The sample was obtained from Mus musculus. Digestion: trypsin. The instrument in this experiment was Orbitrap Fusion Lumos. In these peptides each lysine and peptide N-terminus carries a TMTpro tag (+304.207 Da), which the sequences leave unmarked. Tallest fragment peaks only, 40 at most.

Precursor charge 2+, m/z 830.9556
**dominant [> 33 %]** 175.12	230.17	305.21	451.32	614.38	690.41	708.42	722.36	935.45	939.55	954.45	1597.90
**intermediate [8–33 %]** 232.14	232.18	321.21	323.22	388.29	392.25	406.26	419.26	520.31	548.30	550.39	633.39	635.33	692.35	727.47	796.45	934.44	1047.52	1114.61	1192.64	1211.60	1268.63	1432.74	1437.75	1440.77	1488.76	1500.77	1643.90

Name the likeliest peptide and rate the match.
NESSPDLYK
Reliability: 0.99
Other contenders: none close

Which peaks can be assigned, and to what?
ion	m/z
y_1	451.32
y_2	614.38
y_3	727.47
y_5	939.55
b_1	419.26
b_2	548.30
b_3	635.33
b_4	722.36
b_6	934.44
b_7	1047.52
a_2	520.31
intact tag	305.21